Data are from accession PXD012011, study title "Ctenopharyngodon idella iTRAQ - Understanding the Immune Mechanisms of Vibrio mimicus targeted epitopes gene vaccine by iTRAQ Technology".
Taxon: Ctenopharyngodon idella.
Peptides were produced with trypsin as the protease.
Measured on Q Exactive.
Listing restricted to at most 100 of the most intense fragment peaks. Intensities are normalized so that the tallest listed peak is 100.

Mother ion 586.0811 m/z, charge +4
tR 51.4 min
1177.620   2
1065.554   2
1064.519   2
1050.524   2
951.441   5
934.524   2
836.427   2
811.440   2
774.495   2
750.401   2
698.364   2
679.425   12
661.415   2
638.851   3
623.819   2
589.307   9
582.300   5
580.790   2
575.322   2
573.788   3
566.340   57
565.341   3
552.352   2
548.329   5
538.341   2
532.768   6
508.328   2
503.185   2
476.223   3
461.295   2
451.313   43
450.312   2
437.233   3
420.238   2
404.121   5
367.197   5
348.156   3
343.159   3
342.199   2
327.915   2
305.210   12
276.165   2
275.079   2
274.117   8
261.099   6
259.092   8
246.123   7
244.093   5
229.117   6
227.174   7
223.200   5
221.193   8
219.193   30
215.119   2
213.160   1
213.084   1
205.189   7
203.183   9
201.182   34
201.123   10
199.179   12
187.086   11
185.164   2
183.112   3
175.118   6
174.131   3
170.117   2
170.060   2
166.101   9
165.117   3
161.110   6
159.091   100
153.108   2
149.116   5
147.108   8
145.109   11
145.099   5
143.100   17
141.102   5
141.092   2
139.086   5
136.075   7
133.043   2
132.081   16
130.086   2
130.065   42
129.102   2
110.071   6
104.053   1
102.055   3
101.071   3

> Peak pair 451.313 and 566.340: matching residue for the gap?
The step is 115.027; aspartate (D) has residue mass 115.027 and matches it.

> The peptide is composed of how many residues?
A total of 14 residues.

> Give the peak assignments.
451.313 y(1) +K[iTRAQ8plex] | 566.340 y(2) +D | 679.425 y(3) +L | 227.174 b(2) +IL | 342.199 b(3) +D | 774.495 b(4) +K[iTRAQ8plex] | 934.524 b(5) +C[Carbamidomethyl] | 1177.620 b(7) +NE | 589.307 b(7)++ | 548.329 y(2)-H2O | 661.415 y(3)-H2O | 580.790 b(7)-NH3++ | 199.179 a(2) | 343.159 int NEV | 404.121 int C[Carbamidomethyl]NE | 503.185 int C[Carbamidomethyl]NEV | 102.055 imm. E | 133.043 imm. C(cam) | 159.091 imm. W | 305.210 tag ion

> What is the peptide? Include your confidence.
ILDK[iTRAQ8plex]C[Carbamidomethyl]NEVISWLDK[iTRAQ8plex]
Match confidence: confident, 99%

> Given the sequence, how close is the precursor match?
m/z calculated: 586.0816. Resulting error: -0.8 ppm.

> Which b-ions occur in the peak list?
b2, b3, b4, b5 and b7.

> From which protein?
Heat shock cognate 71 kDa protein (F4YAX4), residues 570 to 583; it is shared, with other genes numbering 3.